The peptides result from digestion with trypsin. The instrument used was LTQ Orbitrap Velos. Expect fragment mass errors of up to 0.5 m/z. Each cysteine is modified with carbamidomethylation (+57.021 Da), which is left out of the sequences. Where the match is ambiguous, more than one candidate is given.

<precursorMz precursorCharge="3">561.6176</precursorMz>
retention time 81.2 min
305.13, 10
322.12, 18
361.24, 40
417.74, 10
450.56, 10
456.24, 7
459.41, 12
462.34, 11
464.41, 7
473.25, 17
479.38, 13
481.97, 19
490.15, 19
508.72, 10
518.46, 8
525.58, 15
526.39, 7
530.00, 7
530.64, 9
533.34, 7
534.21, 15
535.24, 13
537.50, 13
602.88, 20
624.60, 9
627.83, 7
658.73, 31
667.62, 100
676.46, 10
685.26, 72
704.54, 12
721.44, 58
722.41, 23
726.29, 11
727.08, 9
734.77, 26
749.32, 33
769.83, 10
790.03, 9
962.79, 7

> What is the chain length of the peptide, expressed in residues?
13 residues in total.

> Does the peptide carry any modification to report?
None.

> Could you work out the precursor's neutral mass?
A neutral mass of 1681.831 Da follows from (m/z − 1.00728) × 3.

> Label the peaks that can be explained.
ion	m/z
y4	537.50
y5	624.60
y6 2+	361.24
y7 2+	417.74
y10 2+	602.88
y11 2+	667.62
y12 2+	749.32
b3	479.38
b8 2+	530.64
y8 2+ or b7 2+	481.97
y6 or b5	721.44

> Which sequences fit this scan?
  WYEIEKLPSNFEK (0.99)

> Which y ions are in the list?
y4, y5, y6, y7, y10, y11 and y12.